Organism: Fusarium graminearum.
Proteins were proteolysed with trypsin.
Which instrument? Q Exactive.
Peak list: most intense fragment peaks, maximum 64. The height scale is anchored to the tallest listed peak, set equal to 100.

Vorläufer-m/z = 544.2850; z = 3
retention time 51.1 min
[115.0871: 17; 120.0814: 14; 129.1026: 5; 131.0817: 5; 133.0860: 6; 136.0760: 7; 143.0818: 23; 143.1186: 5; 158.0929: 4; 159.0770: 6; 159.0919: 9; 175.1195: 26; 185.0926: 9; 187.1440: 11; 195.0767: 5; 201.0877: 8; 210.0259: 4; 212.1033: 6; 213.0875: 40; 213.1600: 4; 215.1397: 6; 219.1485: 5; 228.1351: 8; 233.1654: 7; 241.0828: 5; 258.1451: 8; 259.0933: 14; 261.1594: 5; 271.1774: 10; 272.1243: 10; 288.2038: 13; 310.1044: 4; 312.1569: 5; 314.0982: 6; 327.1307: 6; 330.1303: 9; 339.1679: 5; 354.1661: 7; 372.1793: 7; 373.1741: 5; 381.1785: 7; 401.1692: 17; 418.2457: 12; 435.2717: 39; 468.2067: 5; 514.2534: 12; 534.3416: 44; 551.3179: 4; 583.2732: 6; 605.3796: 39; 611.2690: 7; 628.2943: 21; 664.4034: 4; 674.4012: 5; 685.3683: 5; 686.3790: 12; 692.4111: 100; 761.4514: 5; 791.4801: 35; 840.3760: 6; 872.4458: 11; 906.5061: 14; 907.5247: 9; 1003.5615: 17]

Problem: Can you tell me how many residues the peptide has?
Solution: 15 residues long.

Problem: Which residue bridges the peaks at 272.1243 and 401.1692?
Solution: The two peaks differ by 129.0449; this matches glutamate (E), residue mass 129.0426.

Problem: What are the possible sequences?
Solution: AAEELNPDVSAVFIR
ID confidence: firm, 99%
Lower-ranked matches: none

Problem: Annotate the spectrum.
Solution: 692.4111 = y6; 534.3416 = y4; 213.0875 = internal PD; 435.2717 = y3; 605.3796 = y5; 791.4801 = y7; 175.1195 = y1; 143.0818 = b2; 628.2943 = b6; 401.1692 = b4; 115.0871 = a2; 1003.5615 = y9; 259.0933 = internal EE; 906.5061 = y8; 120.0814 = F immonium; 288.2038 = y2; 514.2534 = b5; 418.2457 = y3-NH3; 271.1774 = y2-NH3; 272.1243 = b3; 185.0926 = internal PD-CO; 330.1303 = internal AEE; 258.1451 = internal VSA; 228.1351 = internal LN; 201.0877 = internal AE; 611.2690 = b6-NH3; 354.1661 = internal EEL-H2O; 372.1793 = internal EEL; 233.1654 = internal FI-CO; 159.0770 = internal SA; 840.3760 = b8; 212.1033 = internal NP; 327.1307 = internal NPD; 261.1594 = internal FI; 241.0828 = internal EE-H2O; 131.0817 = internal SA-CO; 312.1569 = internal PDV; 674.4012 = y6-H2O; 373.1741 = a4; 158.0929 = y1-NH3

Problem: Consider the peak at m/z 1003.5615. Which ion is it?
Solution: The peak at m/z 1003.5615 comes from y9, that is, the last 9 residues (PDVSAVFIR), charge 1+.

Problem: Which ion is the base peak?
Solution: m/z: 692.4111 | Ion: y6 | Description: the last 6 residues (SAVFIR), charge 1+

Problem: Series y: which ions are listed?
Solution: y1, y2, y3, y4, y5, y6, y7, y8 and y9.